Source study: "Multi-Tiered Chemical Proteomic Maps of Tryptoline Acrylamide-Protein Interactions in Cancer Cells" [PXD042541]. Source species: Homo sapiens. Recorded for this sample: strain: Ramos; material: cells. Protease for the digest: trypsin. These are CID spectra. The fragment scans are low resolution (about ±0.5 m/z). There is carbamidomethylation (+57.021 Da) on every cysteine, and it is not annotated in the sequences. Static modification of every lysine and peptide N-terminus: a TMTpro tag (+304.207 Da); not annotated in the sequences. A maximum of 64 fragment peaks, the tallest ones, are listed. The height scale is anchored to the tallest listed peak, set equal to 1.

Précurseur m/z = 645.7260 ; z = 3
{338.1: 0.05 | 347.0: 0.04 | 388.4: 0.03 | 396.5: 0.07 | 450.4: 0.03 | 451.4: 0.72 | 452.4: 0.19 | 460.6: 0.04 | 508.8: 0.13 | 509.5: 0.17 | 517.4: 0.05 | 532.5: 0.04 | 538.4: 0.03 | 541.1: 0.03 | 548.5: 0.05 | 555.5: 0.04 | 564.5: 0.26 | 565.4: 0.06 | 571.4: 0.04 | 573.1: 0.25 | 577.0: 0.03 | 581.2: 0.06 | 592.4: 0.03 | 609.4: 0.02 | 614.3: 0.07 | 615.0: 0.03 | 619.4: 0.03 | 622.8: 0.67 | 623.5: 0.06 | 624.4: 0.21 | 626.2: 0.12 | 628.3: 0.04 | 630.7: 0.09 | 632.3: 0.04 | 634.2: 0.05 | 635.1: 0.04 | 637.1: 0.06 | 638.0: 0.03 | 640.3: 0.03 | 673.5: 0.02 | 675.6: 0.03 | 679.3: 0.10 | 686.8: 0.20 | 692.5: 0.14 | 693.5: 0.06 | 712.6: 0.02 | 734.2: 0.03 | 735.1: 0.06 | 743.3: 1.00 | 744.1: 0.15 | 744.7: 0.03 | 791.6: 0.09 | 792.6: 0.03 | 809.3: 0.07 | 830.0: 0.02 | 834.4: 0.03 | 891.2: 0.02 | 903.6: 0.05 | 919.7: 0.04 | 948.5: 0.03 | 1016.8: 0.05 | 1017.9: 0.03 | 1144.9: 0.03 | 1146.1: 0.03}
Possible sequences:
- QVENQLQVQLK	99%
Share of listed intensity explained: 59%
Bonds covered: 7 of 10
Source protein: RING finger protein 214 (RNF214, Q8ND24)
Location: 249-259
Order not fixed by the main ion series: Q1-V2, E3-Q5
Annotation: 451.4 = y1 | 460.6 = y5^2 | 508.8 = b6^2 | 532.5 = b2 | 564.5 = y2 | 565.4 = y2+i | 573.1 = b7^2 | 622.8 = b8^2 | 686.8 = b9^2 | 692.5 = y3 | 693.5 = y3+i | 743.3 = b10^2 | 791.6 = y4 | 792.6 = y4+i | 903.6 = b5 | 919.7 = y5